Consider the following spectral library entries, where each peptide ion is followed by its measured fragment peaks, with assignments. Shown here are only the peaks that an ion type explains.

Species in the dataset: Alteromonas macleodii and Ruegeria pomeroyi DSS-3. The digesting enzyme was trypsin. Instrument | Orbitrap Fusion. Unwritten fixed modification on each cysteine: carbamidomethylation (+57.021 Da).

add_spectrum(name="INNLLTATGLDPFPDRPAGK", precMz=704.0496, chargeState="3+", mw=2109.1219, peaks={200.140: (14, "a2"), 211.107: (10, "b2-NH3"), 228.134: (47, "b2"), 325.151: (13, "b3-NH3"), 341.218: (7, "int. NLL"), 342.176: (63, "b3"), 370.705: (7, "y7^2"), 455.262: (10, "b4"), 492.766: (17, "y9^2"), 528.329: (20, "y5"), 740.405: (52, "y7"), 771.896: (10, "y15^2"), 887.477: (9, "y8"), 984.526: (100, "y9"), 990.503: (29, "y19-NH3^2"), 1099.556: (15, "y10"), 1269.659: (8, "y12")})
Confidence in the match: 99%

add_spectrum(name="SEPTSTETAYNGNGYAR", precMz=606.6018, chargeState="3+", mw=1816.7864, peaks={158.092: (11, "y1-NH3"), 171.112: (20, "int. PT-CO"), 175.119: (84, "y1"), 181.097: (15, "int. PT-H2O"), 189.087: (79, "a2"), 199.107: (21, "int. PT"), 217.081: (66, "b2"), 246.155: (16, "y2"), 409.219: (11, "y3"), 466.242: (69, "y4"), 563.257: (18, "y5-NH3"), 580.290: (17, "y5"), 599.265: (39, "y11-H2O^2"), 617.273: (16, "int. PTSTET"), 637.303: (100, "y6"), 751.354: (78, "y7"), 914.404: (32, "y8")})
Confidence in the match: 99%

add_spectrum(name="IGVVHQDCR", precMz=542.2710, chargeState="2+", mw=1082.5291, peaks={171.113: (43, "b2"), 175.119: (18, "y1"), 266.125: (10, "int. HQ"), 270.182: (39, "b3"), 335.150: (100, "y2"), 358.151: (45, "y5^2"), 407.686: (14, "y6^2"), 485.729: (32, "y8^2"), 578.236: (35, "y4"), 715.297: (73, "y5"), 814.370: (41, "y6")})
Confidence in the match: 99%